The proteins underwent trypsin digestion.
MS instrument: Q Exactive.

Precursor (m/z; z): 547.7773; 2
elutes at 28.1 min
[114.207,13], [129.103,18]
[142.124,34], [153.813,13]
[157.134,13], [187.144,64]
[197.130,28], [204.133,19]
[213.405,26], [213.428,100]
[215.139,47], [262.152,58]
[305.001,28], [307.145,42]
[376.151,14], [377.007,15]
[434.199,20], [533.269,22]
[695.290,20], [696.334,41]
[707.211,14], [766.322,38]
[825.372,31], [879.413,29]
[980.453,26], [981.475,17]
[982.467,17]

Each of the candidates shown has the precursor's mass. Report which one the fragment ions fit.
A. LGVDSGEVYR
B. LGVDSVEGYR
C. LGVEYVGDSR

C = LGVEYVGDSR. Per candidate, the matched b and y ions number 2 for A, 2 for B and 6 for C.

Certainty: 99%
Interpreted peaks: 262.152 = y2, 434.199 = y4, 533.269 = y5, 696.334 = y6, 825.372 = y7, 981.475 = y9
Probably co-isolated: ITLAC(+57.02)EVC(+57.02)K (2+, m/z 547.27): 215.139 = b2, 307.145 = y2, 695.290 = y5, 766.322 = y6, 879.413 = y7, 980.453 = y8